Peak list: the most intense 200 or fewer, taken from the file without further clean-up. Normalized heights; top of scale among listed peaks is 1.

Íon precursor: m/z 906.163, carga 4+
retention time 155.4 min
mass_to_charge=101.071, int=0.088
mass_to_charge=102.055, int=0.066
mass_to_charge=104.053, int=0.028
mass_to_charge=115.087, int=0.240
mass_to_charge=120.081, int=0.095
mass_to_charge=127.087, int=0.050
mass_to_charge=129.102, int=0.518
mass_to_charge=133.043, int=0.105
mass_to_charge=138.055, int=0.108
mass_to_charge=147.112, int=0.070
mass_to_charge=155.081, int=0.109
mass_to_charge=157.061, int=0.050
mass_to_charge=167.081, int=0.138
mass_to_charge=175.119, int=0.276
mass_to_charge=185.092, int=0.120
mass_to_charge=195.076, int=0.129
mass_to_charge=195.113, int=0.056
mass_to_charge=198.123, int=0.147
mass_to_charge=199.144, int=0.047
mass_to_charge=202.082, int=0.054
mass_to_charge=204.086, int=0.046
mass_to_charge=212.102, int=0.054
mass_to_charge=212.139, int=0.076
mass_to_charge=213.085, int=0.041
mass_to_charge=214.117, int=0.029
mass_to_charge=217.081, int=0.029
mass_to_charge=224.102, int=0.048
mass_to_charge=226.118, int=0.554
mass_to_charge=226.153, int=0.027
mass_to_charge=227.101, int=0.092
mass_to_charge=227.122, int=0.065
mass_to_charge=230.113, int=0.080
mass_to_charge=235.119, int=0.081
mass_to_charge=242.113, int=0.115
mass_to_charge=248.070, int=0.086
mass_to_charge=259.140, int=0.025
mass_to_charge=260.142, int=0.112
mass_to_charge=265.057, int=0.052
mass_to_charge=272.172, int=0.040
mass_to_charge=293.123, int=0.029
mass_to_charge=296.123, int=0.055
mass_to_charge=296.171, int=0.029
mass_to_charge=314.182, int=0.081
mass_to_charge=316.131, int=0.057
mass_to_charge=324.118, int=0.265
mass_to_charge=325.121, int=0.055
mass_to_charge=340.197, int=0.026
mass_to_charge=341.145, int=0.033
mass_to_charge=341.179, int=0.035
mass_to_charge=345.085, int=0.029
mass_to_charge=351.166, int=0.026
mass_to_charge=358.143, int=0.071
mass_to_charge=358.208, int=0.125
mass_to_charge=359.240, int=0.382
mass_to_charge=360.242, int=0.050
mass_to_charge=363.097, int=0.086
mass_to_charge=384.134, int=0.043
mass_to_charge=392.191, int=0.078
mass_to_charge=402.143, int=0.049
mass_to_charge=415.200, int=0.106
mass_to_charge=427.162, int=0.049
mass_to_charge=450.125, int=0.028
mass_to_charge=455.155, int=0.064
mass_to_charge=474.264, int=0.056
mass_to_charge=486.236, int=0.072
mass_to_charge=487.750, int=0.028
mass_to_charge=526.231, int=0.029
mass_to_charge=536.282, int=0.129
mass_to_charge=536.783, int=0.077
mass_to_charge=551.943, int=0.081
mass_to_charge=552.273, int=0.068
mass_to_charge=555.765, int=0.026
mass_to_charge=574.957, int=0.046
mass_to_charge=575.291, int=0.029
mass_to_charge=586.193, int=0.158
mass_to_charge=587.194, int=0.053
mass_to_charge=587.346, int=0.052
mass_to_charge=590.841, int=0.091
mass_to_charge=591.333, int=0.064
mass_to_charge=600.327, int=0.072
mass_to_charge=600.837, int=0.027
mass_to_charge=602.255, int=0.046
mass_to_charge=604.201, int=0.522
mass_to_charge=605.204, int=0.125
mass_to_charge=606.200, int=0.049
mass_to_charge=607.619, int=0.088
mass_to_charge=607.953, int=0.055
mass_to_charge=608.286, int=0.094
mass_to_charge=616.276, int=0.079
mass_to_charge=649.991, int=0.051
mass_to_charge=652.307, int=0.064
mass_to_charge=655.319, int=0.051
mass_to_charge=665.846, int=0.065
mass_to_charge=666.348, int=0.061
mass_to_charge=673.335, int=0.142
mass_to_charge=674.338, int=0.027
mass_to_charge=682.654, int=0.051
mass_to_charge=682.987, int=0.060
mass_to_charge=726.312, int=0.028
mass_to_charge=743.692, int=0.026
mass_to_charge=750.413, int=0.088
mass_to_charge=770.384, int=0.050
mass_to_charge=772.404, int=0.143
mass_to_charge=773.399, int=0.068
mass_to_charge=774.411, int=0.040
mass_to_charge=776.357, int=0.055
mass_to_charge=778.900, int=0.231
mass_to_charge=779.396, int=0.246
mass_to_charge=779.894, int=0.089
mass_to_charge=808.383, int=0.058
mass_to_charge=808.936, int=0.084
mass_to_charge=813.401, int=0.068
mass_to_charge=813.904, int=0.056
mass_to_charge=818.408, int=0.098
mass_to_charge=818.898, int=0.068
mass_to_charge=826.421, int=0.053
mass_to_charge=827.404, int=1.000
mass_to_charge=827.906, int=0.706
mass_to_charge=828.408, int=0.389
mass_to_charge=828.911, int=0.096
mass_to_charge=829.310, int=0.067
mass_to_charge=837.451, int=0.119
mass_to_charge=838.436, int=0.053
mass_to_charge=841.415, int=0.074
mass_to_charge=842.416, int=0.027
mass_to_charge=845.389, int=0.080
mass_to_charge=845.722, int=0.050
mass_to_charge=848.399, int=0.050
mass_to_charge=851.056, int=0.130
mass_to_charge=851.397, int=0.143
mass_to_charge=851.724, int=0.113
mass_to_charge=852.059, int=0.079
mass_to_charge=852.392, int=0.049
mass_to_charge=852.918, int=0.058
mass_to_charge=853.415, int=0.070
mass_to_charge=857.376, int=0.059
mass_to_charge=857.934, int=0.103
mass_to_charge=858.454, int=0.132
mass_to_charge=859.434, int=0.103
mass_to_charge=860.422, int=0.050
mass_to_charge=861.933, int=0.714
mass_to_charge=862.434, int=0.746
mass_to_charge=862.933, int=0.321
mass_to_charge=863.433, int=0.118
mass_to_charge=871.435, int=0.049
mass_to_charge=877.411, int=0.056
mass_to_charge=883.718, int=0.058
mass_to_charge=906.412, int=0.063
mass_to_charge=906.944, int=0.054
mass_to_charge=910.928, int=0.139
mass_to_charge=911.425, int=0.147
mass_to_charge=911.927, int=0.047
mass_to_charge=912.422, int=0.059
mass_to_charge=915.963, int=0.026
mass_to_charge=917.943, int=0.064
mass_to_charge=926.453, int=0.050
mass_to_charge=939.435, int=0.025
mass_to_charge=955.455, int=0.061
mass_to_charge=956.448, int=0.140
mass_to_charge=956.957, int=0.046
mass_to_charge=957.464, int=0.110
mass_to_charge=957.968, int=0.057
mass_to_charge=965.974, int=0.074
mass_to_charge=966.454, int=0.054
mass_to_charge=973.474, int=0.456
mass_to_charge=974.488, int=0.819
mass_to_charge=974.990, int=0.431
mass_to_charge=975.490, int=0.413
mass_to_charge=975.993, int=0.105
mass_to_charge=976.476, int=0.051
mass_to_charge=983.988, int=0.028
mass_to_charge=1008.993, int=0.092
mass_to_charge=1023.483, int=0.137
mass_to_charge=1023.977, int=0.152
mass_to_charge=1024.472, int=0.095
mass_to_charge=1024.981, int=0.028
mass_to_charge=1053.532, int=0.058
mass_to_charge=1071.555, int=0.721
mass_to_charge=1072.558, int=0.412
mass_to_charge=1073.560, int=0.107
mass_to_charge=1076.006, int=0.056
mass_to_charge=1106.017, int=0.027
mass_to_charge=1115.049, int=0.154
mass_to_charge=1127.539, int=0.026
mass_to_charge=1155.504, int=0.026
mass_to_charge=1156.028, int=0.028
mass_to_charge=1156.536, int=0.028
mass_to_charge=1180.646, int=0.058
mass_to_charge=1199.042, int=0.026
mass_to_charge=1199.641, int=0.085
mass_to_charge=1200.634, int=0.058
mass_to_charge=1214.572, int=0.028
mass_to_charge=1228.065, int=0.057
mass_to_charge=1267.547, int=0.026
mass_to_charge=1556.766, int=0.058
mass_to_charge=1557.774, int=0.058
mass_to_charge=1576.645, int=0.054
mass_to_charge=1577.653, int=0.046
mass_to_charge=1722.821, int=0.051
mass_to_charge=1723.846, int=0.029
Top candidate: KTQPSMVSNPGSC(cam)SDPQPS(ph)PEMKPHSYLDAIR
ID confidence: 99%
Other candidates: -
Molecular formula: C149H238N43O54PS3
Calculated monoisotopic mass: 3620.6099 Da
Matched intensity: 61%
Backbone bonds with an ion: 20 of 31
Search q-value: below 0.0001
From protein: E3 ubiquitin-protein ligase makorin-2 (MKRN2, Q9H000)
Precursor neutral mass: 3620.623 Da
Peaks accounted for: y1 at 175.12 | y3 at 359.24 | y4 at 474.26 | y5 at 587.35 | y6 at 750.41 | y7 at 837.45 | y8 at 974.49 | y8++ at 487.75 | y9 at 1071.56 | y9++ at 536.28 | y10 at 1199.64 | y10++ at 600.33 | y11++ at 665.85 | y13 at 1556.77 | y13++ at 778.90 | y15++ at 910.93 | y15+++ at 607.62 | y17++ at 1023.48 | y17+++ at 682.65 | y23+++ at 883.72 | b3 at 358.21 | b6 at 673.34 | b7 at 772.40 | b8 at 859.43 | b9 at 973.47 | b11 at 1127.54 | b12 at 1214.57 | b15 at 1576.65 | y8-NH3 at 957.46 | y9-H2O at 1053.53 | y10-H2O++ at 591.33 | y13-NH3++ at 770.38 | y14-H3PO4++ at 813.40 | y15-H3PO4++ at 861.93 | y16-NH3++ at 966.45 | y21-H3PO4++ at 1199.04 | y22-H2O++ at 1267.55 | b2-H2O at 212.14 | b3-H2O at 340.20 | b3-NH3 at 341.18 | b6-H2O at 655.32 | b8-H2O at 841.42 | b9-H2O at 955.46 | b9-NH3 at 956.45 | b11-NH3++ at 555.77 | int(PG-CO) at 127.09 | int(PG) at 155.08 | int(PS-H2O) at 167.08 | int(PS) at 185.09 | int(QP-CO) at 198.12 | int(SN) at 202.08 | int(NP) at 212.10 | int(DP) at 213.09 | int(PGS-H2O) at 224.10 | int(QP) at 226.12 | int(KP) at 226.15 | int(PE) at 227.10 | int(TQ) at 230.11 | int(PH) at 235.12 | int(PGS) at 242.11 | int(SC(cam)) at 248.07 | int(MK) at 260.14 | int(PS(ph)) at 265.06 | int(PSM) at 316.13 | int(DPQ) at 341.15 | int(C(cam)SD-H2O) at 345.09 | int(PEM) at 358.14 | int(C(cam)SD) at 363.10 | int(PGSC(cam)) at 402.14 | int(PSMV) at 415.20 | int(SC(cam)SD) at 450.13 | int(PEMK) at 486.24 | int(PGSC(cam)SD) at 604.20 | int(PSMVSN) at 616.28 | immonium Q at 101.07 | immonium E at 102.06 | immonium M at 104.05 | immonium C(cam) at 133.04 | int(QP) M+1 at 227.12 | y3 M+1 at 360.24 | y9++ M+1 at 536.78 | int(PGSC(cam)SD) M+1 at 605.20 | y15+++ M+1 at 607.95 | y15+++ M+2 at 608.29 | y11++ M+1 at 666.35 | b6 M+1 at 674.34 | y17+++ M+1 at 682.99 | y13++ M+1 at 779.40 | y13++ M+2 at 779.89 | y14-H3PO4++ M+1 at 813.90 | b8-H2O M+1 at 842.42 | y15-H3PO4++ M+1 at 862.43 | y15-H3PO4++ M+2 at 862.93 | y15-H3PO4++ M+3 at 863.43 | y15++ M+1 at 911.43 | y15++ M+2 at 911.93 | y15++ M+3 at 912.42 | y8 M+1 at 975.49 | y17++ M+1 at 1023.98 | y17++ M+2 at 1024.47 | y17++ M+3 at 1024.98 | y9 M+1 at 1072.56 | y9 M+2 at 1073.56 | y10 M+1 at 1200.63 | y13 M+1 at 1557.77 | b15 M+1 at 1577.65

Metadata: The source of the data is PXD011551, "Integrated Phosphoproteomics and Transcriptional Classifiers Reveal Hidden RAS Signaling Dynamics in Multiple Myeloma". Biological source: Homo sapiens. Sample conditions: health: multiple myeloma; strain: AMO-1; extract: phosphopeptide enrichment (Fe3+-IMAC). Digestion: trypsin. Instrument = Q Exactive Plus; fragmentation = HCD.